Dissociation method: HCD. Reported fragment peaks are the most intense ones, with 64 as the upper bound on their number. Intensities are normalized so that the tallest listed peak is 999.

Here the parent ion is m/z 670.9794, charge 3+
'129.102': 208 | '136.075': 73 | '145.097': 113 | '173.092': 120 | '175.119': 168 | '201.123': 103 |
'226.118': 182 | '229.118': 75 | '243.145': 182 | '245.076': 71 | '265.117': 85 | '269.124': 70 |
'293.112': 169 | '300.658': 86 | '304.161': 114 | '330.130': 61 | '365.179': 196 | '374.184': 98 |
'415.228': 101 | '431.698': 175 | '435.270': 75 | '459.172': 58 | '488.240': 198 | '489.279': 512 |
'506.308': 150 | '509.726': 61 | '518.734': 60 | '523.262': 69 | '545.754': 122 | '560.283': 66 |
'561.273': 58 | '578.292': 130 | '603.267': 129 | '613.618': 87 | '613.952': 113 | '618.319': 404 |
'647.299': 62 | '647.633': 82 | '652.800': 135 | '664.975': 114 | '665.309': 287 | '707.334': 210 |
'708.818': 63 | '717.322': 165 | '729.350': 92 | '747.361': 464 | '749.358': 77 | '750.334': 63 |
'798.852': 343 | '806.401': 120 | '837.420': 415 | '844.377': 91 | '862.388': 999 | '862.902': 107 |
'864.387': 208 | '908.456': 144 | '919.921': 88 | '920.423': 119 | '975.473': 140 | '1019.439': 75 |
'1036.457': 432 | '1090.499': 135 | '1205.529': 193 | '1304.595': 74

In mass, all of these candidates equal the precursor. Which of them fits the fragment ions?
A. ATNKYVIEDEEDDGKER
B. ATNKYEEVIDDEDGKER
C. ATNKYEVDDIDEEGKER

The peptide is ATNKYEVDDIDEEGKER (C).

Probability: 0.99
Fragment annotation:
- 175.119: y1
- 304.161: y2
- 489.279: y4
- 618.319: y5
- 747.361: y6
- 374.184: y6 2+
- 862.388: y7
- 431.698: y7 2+
- 975.473: y8
- 488.240: y8 2+
- 1090.499: y9
- 545.754: y9 2+
- 1205.529: y10
- 603.267: y10 2+
- 1304.595: y11
- 652.800: y11 2+
- 717.322: y12 2+
- 798.852: y13 2+
- 862.902: y14 2+
- 919.921: y15 2+
- 613.618: y15 3+
- 647.299: y16 3+
- 173.092: b2
- 415.228: b4
- 578.292: b5
- 707.334: b6
- 806.401: b7
- 1036.457: b9
- 518.734: b9 2+
- 300.658: y5-H2O 2+
- 729.350: y6-H2O
- 365.179: y6-H2O 2+
- 844.377: y7-H2O
- 269.124: b3-H2O
- 560.283: b5-H2O
- 1019.439: b9-NH3
- 509.726: b9-H2O 2+
- 145.097: a2
- 664.975: p-H2O 3+
- 665.309: p-NH3 3+
- 201.123: internal EV-CO
- 229.118: internal EV
- 243.145: internal NK
- 245.076: internal DE
- 265.117: internal YE-CO
- 293.112: internal YE
- 330.130: internal VDD
- 459.172: internal EVDD
- 136.075: Imm-Y
- 613.952: y15 3+ isotope
- 647.633: y16 3+ isotope
- 920.423: y15 2+ isotope